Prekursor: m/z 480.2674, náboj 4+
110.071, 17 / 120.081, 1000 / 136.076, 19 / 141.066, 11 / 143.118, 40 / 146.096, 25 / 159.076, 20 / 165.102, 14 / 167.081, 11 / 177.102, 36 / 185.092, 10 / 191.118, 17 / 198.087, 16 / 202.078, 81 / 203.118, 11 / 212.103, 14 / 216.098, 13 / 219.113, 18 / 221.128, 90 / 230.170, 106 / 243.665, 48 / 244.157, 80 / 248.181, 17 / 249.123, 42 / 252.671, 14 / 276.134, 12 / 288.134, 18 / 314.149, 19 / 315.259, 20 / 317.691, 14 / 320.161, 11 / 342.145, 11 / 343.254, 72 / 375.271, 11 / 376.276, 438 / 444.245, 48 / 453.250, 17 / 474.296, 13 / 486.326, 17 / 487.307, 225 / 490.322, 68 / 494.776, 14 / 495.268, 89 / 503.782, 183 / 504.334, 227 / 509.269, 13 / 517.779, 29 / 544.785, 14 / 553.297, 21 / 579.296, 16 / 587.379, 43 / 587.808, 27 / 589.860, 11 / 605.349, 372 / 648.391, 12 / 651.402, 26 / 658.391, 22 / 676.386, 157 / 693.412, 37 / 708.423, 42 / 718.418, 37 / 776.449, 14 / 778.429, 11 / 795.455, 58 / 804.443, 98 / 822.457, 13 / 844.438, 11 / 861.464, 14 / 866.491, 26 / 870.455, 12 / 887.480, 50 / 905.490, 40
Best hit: [+229.1629]-LFDAQTFASGFQK[+229.1629]
Certainty: weak, 60%
Alternatives: [+229.1629]-IFDAQTFASGFQK[+229.1629] (very weak, 35%)
Precursor neutral mass: 1917.040 Da
Peak identities under the best match: 120.08 imm F, 141.07 AS-H2O internal, 159.08 AS internal, 191.12 FA-CO internal, 198.09 ASG-H2O internal, 216.10 ASG internal, 219.11 FA internal, 221.13 TF-CO internal, 230.17 intact tag, 244.16 y2-NH3++, 249.12 TF internal, 252.67 y2++, 276.13 FQ internal, 315.26 a1, 317.69 y3-NH3++, 320.16 TFA internal, 343.25 b1, 376.28 y1, 486.33 y2-H2O, 487.31 y2-NH3, 490.32 b2, 504.33 y2, 605.35 b3, 648.39 a4, 651.40 y3, 676.39 b4, 708.42 y4, 776.45 a5, 778.43 y5-NH3, 795.46 y5, 804.44 b5, 866.49 y6, 887.48 b6-H2O, 905.49 b6

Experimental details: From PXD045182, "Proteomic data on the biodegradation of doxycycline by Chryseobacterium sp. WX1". organism=Chryseobacterium sp. P567. Conditions of this sample: strain: WX1; material: cells; time: 24 h; medium: doxycycline degradation medium. The protein sample was treated with trypsin for digestion. Peptides were fragmented with HCD and the spectra were recorded on Orbitrap Exploris 480.